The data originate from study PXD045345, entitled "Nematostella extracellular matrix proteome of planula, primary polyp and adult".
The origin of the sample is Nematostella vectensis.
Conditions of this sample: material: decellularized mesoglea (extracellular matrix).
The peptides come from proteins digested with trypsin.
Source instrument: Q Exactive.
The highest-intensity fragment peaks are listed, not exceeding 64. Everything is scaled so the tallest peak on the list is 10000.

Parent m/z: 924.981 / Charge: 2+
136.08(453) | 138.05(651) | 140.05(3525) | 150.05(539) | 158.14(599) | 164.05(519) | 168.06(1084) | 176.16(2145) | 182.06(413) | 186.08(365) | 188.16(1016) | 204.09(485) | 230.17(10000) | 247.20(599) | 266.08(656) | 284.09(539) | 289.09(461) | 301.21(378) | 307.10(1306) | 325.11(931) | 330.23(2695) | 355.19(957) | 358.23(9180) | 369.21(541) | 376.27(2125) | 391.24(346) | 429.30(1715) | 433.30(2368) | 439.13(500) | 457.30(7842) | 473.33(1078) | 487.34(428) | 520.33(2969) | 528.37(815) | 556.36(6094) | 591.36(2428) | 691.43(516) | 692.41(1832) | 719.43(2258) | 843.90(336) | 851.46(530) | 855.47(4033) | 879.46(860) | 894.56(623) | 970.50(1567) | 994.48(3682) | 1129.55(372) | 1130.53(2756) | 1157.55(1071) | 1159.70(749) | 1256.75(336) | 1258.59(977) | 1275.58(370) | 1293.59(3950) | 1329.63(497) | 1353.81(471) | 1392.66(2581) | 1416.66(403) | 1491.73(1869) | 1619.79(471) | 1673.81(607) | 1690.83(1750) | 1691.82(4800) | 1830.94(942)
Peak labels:
* 376.27 = y1
* 433.30 = y2
* 520.33 = y3
* 591.36 = y4
* 692.41 = y5
* 855.47 = y6
* 970.50 = y7
* 1130.53 = y8
* 1293.59 = y9
* 1392.66 = y10
* 1491.73 = y11
* 358.23 = b1
* 457.30 = b2
* 556.36 = b3
* 719.43 = b4
* 879.46 = b5
* 994.48 = b6
* 1157.55 = b7
* 1258.59 = b8
* 1329.63 = b9
* 1416.66 = b10
* 1275.58 = y9-H2O
* 330.23 = a1
* 429.30 = a2
* 528.37 = a3
* 691.43 = a4
* 851.46 = a5
* 1129.55 = a7
* 439.13 = internal YC[Carbamidomethyl]D
* 136.08 = immonium Y
* 230.17 = whole tag
Proposed sequence: [TMT6plex]-QVVYC[Carbamidomethyl]DYTASGK[TMT6plex] - almost certain, 99%
Modified residues: a TMT 6/10/11-plex tag on the N-terminus, carbamidomethylation on C5 and a TMT 6/10/11-plex tag on K12; Bonds covered: 11 of 11; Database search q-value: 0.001; Protein: Aminotransferase class V domain-containing protein (NEMVEDRAFT_v1g121164, A7SK32); Position in protein: 27-38; Taxon: Nematostella vectensis; Order not shown by the fragments: none